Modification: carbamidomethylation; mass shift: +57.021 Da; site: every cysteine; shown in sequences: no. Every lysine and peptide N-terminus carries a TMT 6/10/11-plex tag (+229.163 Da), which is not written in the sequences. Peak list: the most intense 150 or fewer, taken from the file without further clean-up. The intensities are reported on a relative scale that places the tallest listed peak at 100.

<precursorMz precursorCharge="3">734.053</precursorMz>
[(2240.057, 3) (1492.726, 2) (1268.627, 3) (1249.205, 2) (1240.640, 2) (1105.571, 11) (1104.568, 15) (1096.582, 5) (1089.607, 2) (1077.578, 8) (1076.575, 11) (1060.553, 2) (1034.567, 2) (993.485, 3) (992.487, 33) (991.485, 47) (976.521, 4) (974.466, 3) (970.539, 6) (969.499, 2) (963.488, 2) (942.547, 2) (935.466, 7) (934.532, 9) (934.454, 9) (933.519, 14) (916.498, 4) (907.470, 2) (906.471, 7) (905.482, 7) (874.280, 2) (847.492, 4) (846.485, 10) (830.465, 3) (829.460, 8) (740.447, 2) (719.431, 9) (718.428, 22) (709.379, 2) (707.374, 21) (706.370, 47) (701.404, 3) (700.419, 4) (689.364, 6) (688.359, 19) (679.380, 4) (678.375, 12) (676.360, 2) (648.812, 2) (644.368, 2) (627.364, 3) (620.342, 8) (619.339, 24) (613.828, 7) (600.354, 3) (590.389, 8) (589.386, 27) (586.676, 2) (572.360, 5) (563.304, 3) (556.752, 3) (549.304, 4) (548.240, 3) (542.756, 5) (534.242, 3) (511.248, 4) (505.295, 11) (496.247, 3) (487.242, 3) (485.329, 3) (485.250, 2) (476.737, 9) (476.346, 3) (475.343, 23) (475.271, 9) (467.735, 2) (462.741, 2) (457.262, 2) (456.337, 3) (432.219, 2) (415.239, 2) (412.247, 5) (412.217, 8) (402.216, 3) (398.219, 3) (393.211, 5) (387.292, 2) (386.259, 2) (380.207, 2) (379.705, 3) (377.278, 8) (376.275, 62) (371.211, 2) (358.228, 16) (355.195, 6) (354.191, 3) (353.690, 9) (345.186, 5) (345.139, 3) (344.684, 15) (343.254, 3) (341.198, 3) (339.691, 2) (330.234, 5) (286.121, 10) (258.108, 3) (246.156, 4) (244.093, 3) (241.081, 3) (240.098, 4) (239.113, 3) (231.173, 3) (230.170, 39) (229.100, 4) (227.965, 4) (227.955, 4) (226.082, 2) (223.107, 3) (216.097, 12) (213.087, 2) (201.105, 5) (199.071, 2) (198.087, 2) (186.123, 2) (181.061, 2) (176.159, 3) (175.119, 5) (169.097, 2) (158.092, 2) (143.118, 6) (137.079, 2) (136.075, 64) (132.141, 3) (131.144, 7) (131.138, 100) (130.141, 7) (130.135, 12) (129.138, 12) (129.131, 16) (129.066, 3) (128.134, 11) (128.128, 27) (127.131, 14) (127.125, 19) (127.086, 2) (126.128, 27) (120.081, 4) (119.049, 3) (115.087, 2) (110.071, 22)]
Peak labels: y(1) +K (376.28) | y(2) +V (475.34) | y(3) +N (589.39) | y(4) +E (718.43) | y(5) +Q (846.49) | y(6) +S (933.52) | y(7) +Y (1096.58) | b(1) +Q (358.23) | b(2) +F (505.30) | b(3) +N (619.34) | b(4) +S (706.37) | b(7) +PMG (991.49) | b(8) +L (1104.57) | y(3)-NH3 (572.36) | y(4)-H2O (700.42) | y(4)-NH3 (701.40) | y(5)-NH3 (829.46) | y(6)-NH3 (916.50) | b(4)-H2O (688.36) | b(7)-NH3 (974.47) | a(1) (330.23) | a(4) (678.38) | a(7) (963.49) | a(8) (1076.58) | internal-SQ-H2O (198.09) | internal-PM-CO (201.11) | internal-SQ (216.10) | internal-EN-H2O (226.08) | internal-PM (229.10) | internal-QE-H2O (240.10) | internal-EN (244.09) | internal-QE (258.11) | internal-PMG (286.12) | internal-SQE (345.14) | F immonium (120.08) | Y immonium (136.08) | intact tag (230.17) | tag reporter (126.13) | tag reporter (127.13) | tag reporter (127.13) | tag reporter (128.13) | tag reporter (128.13) | tag reporter (129.13) | tag reporter (129.14) | tag reporter (130.14) | tag reporter (130.14) | tag reporter (131.14) | tag reporter (131.14) | tag reporter isotope (132.14) | Y immonium isotope (137.08) | intact tag isotope (231.17) | y(1) isotope (377.28) | y(2) isotope (476.35) | y(3) isotope (590.39) | b(3) isotope (620.34) | a(4) isotope (679.38) | b(4)-H2O isotope (689.36) | b(4) isotope (707.37) | y(4) isotope (719.43) | y(5)-NH3 isotope (830.47) | y(5) isotope (847.49) | b(7) isotope (992.49) | b(7) 2nd isotope (993.49) | a(8) isotope (1077.58) | b(8) isotope (1105.57)
Interpretation: QFNSPMGLYSQENVK
Reliability: very strong, 99%
Calculated mass: 2199.1400 Da
Matched intensity: 74%
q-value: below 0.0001
Observed mass: 2199.137 Da
Residues whose order the peaks leave open: P5-G7

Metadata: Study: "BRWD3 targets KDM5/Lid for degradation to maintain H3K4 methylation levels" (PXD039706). Organism of origin: Drosophila melanogaster. Conditions of this sample: material: embryos; time: 18-24 h after egg laying; extract: anti-HA immunoprecipitation; mixed conditions: BRWD3-HA IP and Oregon-R control IP, 3 replicates each. The protease here was trypsin. Acquisition: HCD on Orbitrap Fusion.